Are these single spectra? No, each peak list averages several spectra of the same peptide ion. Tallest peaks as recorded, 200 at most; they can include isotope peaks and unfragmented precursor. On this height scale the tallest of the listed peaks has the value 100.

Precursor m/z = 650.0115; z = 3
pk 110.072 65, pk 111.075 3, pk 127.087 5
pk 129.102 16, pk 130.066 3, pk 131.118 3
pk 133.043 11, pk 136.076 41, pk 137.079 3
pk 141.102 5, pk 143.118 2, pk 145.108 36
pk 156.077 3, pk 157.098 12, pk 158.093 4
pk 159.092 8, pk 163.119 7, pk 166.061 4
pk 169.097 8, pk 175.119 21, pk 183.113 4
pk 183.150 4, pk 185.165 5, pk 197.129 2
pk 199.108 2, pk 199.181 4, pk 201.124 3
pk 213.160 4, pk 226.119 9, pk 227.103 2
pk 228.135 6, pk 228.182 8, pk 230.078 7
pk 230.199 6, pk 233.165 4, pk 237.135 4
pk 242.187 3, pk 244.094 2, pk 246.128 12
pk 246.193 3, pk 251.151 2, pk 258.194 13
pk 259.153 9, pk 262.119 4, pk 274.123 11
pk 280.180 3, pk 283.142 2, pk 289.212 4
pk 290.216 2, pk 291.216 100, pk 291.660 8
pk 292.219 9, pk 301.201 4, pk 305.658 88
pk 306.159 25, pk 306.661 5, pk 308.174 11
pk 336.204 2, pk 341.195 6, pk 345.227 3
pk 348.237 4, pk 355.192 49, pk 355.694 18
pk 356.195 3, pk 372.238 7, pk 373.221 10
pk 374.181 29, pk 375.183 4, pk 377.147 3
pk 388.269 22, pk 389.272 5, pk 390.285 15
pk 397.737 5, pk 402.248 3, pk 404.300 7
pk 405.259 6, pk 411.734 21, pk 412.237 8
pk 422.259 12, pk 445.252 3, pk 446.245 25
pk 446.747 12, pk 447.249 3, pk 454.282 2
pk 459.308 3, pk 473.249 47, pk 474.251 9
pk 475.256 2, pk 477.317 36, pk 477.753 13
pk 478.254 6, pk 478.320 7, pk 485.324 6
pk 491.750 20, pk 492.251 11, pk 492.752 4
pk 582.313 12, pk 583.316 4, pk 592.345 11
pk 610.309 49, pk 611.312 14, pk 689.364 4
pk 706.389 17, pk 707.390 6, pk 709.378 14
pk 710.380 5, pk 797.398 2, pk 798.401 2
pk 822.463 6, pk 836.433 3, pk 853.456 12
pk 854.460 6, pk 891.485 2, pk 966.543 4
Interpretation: (itraq4)-NDVHVLC(cam)LFNDSVK(itraq4)
Match probability: 99%
Modified residues: an iTRAQ 4-plex tag on the N-terminus, carbamidomethylation on C7 and an iTRAQ 4-plex tag on K14; Theoretical neutral mass: 1947.0128 Da; Intensity explained: 67%; Backbone bonds with an ion: 13 of 13
Ion assignments: 110.072 -> Imm-H | 111.075 -> Imm-H 13C | 133.043 -> Imm-C(cam) | 145.108 -> whole tag | 185.165 -> internal VL-28 | 213.160 -> internal VL | 230.078 -> internal ND | 237.135 -> internal VH | 246.128 -> internal LC(cam)-28 | 259.153 -> b1 | 262.119 -> internal FN | 274.123 -> internal LC(cam) | 291.216 -> y1 | 292.219 -> y1 13C | 305.658 -> b4^2 | 306.159 -> b4^2 13C | 306.661 -> b4^2 13C2 | 336.204 -> internal VHV | 355.192 -> b5^2 | 355.694 -> b5^2 13C | 356.195 -> b5^2 13C2 | 374.181 -> b2 | 375.183 -> b2 13C | 377.147 -> internal FND | 390.285 -> y2 | 411.734 -> b6^2 | 412.237 -> b6^2 13C | 445.252 -> a3 | 459.308 -> y3-18 | 473.249 -> b3 | 474.251 -> b3 13C | 475.256 -> b3 13C2 | 477.317 -> y3 | 478.320 -> y3 13C | 491.750 -> b7^2 | 492.251 -> b7^2 13C | 492.752 -> b7^2 13C2 | 582.313 -> a4 | 583.316 -> a4 13C | 592.345 -> y4 | 610.309 -> b4 | 611.312 -> b4 13C | 689.364 -> y5-17 | 706.389 -> y5 | 707.390 -> y5 13C | 709.378 -> b5 | 710.380 -> b5 13C | 822.463 -> b6 | 836.433 -> y6-17 | 853.456 -> y6 | 854.460 -> y6 13C | 966.543 -> y7

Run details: The sample derives from Plasmodium falciparum. Fragmentation type: HCD.